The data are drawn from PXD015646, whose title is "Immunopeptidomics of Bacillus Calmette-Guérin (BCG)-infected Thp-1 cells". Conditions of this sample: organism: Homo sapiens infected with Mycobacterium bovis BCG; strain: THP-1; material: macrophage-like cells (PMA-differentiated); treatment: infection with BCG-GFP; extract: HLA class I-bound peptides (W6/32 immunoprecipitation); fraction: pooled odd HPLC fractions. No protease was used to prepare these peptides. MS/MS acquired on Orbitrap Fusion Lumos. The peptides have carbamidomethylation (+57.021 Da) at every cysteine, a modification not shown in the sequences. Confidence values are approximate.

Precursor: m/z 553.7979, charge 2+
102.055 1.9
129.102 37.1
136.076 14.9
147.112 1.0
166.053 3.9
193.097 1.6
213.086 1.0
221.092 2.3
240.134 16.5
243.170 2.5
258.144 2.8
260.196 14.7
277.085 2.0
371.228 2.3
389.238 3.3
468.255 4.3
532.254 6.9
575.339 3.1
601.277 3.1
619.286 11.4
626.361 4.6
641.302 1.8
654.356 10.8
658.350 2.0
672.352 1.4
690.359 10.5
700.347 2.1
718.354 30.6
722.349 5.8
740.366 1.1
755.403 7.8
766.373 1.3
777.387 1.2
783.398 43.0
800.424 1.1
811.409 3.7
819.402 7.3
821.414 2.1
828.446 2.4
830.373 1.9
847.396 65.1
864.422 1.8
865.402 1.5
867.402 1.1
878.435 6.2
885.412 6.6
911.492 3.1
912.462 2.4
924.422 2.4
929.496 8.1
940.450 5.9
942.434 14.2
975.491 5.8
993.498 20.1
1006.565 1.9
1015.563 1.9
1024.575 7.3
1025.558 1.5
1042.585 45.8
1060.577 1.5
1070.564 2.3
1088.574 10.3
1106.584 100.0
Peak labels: immonium E at 102.055 | y2-NH3 at 243.170 | y2 at 260.196 | y3-H2O at 371.228 | y3 at 389.238 | b4-CH4SO at 468.255 | b4 at 532.254 | y5 at 575.339 | b5-H2O at 601.277 | b5 at 619.286 | b6-CH4SO at 654.356 | y6-H2O at 672.352 | y6 at 690.359 | b6-H2O at 700.347 | b6 at 718.354 | b7-CH4SO at 783.398 | a7 at 819.402 | b7-NH3 at 830.373 | b7 at 847.396 | b8-CH4SO at 911.492 | b8 at 975.491 | prec at 1106.584
Best match: RM(ox)LDSVEKL (prob. 99%)
Formula: C46H83N13O16S | Monoisotopic mass: 1105.5801 Da | Precursor error: +1.0 ppm | Intensity explained: 56% | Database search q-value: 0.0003